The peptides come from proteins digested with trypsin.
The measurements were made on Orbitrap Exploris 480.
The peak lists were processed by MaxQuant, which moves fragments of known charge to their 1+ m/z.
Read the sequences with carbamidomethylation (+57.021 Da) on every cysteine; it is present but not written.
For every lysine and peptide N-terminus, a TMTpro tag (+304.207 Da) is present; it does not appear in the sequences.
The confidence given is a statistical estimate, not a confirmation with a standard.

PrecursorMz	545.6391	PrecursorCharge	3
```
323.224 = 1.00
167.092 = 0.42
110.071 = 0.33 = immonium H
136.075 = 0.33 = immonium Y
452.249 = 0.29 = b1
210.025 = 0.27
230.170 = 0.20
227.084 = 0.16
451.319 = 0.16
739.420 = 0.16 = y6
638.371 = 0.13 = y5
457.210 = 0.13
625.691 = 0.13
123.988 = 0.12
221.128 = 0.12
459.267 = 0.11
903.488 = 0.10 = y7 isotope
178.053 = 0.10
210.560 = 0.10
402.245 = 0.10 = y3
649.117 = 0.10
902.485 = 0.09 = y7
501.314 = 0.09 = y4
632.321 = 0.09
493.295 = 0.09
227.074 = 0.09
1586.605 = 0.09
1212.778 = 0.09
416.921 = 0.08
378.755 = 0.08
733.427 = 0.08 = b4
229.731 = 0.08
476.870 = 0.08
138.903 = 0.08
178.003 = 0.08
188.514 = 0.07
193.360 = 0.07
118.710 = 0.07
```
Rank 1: M(+15.99)PAIYTHVLNR [very high]
Modifications: oxidation on M1
Calculated mass: 1633.8935 Da
Precursor mass error: +1.2 ppm
Bonds covered: 6 of 10
Order not shown by the fragments: P2-I4, L9-R11